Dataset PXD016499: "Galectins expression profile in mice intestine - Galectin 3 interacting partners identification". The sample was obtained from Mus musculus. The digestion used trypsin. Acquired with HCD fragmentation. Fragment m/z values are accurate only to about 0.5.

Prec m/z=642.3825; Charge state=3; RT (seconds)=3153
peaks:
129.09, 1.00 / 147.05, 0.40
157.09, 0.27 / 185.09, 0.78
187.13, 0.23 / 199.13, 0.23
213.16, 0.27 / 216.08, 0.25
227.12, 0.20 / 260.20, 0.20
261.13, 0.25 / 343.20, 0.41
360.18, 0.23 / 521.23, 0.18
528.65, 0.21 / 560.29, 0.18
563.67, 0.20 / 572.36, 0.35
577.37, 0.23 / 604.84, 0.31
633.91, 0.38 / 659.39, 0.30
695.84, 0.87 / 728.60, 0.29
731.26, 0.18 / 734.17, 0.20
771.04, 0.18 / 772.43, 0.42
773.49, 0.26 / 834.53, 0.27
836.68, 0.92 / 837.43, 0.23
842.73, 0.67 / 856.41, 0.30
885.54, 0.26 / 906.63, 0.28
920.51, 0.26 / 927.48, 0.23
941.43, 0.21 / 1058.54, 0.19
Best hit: LKDAIEEKIIIAEVVNK, 0.99
Formula: C87H153N21O27
Monoisotopic mass: 1924.1245 Da
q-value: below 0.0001
Source protein: Unconventional myosin-Ib (Myo1b, P46735)
Measured neutral mass: 1924.126 Da
Peak annotations:
- 147.05: y(1) +K
- 261.13: y(2) +N
- 360.18: y(3) +V
- 659.39: y(6) +AEV
- 772.43: y(7) +I
- 885.54: y(8) +I
- 563.67: y(10)^2+ +KI
- 842.73: y(15)^2+
- 906.63: y(16)^2+ +K
- 604.84: y(16)^3+
- 927.48: b(8)
- 521.23: b(9)^2+ +I
- 577.37: b(10)^2+ +I
- 633.91: b(11)^2+ +I
- 734.17: b(13)^2+ +AE
- 129.09: y(1)-18
- 343.20: y(3)-17
- 773.49: y(7) iso1